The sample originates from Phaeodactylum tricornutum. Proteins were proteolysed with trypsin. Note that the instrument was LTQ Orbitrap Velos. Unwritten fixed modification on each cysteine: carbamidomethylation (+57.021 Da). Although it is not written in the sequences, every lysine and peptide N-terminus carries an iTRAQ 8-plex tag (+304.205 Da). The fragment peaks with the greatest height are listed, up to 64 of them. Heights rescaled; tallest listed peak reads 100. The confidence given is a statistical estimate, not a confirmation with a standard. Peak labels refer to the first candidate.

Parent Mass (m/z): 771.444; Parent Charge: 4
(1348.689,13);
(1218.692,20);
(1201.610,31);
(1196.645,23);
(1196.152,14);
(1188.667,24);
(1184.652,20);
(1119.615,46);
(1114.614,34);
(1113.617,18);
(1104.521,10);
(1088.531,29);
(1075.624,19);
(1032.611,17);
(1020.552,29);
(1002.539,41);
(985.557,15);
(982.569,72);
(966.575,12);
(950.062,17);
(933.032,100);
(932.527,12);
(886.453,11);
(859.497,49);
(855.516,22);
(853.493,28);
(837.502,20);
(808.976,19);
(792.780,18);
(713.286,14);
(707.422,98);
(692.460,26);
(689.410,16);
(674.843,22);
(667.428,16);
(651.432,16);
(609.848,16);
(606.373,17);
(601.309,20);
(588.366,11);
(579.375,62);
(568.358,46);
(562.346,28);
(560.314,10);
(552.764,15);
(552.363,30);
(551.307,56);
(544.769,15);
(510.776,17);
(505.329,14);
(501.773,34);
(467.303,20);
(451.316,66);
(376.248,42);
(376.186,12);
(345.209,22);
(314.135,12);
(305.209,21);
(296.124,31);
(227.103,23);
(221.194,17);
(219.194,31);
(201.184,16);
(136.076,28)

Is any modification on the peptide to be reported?
No, there is none to report.

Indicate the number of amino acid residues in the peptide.
Peptide length = 19 residues.

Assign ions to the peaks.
{"y1": 451.316, "y2": 579.375, "y3": 692.460, "y4": 855.516, "y6": 1113.617, "y7": 1184.652, "y8^2": 808.976, "y9^2": 859.497, "y10^2": 933.032, "y11^2": 982.569, "y13^2": 1075.624, "y15^2": 1188.667, "y15^3": 792.780, "b2": 505.329, "b3": 606.373, "b4": 707.422, "b7": 1020.552, "b8": 1119.615, "b9": 1218.692, "b12^2": 950.062, "b13^2": 985.557, "b15^2": 1114.614, "b16^2": 1196.152, "y2-NH3": 562.346, "y5-H2O": 966.575, "b3-H2O": 588.366, "b4-H2O": 689.410, "b7-H2O": 1002.539, "int. PE": 227.103, "int. PES-H2O": 296.124, "int. PES": 314.135, "imm Y": 136.076, "b16^2 M+1": 1196.645}

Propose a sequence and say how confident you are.
TVTTPESVVFTKAEEYLQK
Probability: 0.99
Other possibilities: -

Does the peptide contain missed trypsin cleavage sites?
Yes; the enzyme missed 1, after K12.

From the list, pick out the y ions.
y1, y2, y3, y4, y6, y7, y8, y9, y10, y11, y13 and y15.

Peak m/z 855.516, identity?
The signal at m/z 855.516 corresponds to y4, namely the last 4 residues (YLQK), charge 1+.

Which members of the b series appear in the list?
b2, b3, b4, b7, b8, b9, b12, b13, b15 and b16.